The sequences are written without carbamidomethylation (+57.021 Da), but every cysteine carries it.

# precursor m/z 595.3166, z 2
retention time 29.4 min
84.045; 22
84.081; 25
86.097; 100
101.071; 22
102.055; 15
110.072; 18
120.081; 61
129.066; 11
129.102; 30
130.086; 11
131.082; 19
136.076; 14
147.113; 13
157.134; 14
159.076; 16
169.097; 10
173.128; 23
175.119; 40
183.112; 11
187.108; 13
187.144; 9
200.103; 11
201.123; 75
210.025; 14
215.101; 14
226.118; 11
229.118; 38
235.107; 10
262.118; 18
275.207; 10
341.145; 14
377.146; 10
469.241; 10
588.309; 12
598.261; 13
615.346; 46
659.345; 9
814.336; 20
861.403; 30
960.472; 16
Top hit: VDFNVPQDKK 0.90
Molecular formula: C53H84N14O17 | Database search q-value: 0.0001 | Observed mass: 1188.619 Da | Order taken from the database: V1-D2, F3-V5, P6-D8
Interpreted peaks:
84.045  immonium Q-NH3
84.081  immonium K-NH3
101.071  immonium Q
120.081  immonium F
129.102  y1-H2O
130.086  y1-NH3
147.113  y1
187.108  a2
215.101  b2
275.207  y2
615.346  y5

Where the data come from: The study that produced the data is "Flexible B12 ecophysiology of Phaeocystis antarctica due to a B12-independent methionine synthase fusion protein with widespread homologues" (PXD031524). Biological source: Phaeocystis antarctica. enzyme=trypsin. MS/MS acquired on Q Exactive.